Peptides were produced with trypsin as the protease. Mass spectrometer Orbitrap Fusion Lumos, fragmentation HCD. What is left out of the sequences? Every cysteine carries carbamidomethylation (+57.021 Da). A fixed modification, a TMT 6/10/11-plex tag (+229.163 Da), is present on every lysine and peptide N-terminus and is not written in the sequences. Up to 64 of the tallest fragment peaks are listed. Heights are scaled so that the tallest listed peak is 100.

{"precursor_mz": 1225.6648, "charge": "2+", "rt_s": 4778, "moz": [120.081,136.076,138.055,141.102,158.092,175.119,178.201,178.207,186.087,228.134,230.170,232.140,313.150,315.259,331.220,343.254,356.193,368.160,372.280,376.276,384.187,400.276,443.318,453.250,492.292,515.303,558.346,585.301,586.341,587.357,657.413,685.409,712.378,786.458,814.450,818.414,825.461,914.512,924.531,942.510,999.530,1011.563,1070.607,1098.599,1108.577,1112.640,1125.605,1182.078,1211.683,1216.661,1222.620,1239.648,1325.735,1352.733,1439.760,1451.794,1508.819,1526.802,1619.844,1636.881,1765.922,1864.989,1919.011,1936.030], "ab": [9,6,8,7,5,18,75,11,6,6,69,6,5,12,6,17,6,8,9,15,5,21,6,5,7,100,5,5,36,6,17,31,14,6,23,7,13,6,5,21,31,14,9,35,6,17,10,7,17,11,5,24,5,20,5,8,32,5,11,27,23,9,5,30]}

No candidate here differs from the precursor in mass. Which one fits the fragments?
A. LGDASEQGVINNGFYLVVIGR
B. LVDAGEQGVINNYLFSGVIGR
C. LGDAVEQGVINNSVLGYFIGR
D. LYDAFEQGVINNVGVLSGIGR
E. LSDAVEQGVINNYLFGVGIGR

C, sequence LGDAVEQGVINNSVLGYFIGR. Tally of matched b and y ions: 8 for A, 19 for B, 29 for C, 3 for D and 4 for E.

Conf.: 0.99
Peak labels: 175.119 (y1+), 232.140 (y2+), 492.292 (y4+), 712.378 (y6+), 825.461 (y7+), 924.531 (y8+), 1011.563 (y9+), 1125.605 (y10+), 1239.648 (y11+), 1352.733 (y12+), 1451.794 (y13+), 1508.819 (y14+), 1636.881 (y15+), 1765.922 (y16+), 1864.989 (y17+), 1936.030 (y18+), 343.254 (b1+), 400.276 (b2+), 515.303 (b3+), 586.341 (b4+), 685.409 (b5+), 814.450 (b6+), 942.510 (b7+), 999.530 (b8+), 1098.599 (b9+), 1211.683 (b10+), 1325.735 (b11+), 1439.760 (b12+), 1526.802 (b13+), 158.092 (y1-NH3+), 1108.577 (y10-NH3+), 1222.620 (y11-NH3+), 1619.844 (y15-NH3+), 1919.011 (y18-NH3+), 315.259 (a1+), 372.280 (a2+), 558.346 (a4+), 657.413 (a5+), 786.458 (a6+), 914.512 (a7+), 1070.607 (a9+), 1216.661 (prec-H2O++), 186.087 (internal QG), 228.134 (internal IN), 368.160 (internal GYF), 120.081 (imm(F)), 136.076 (imm(Y)), 230.170 (tag ion)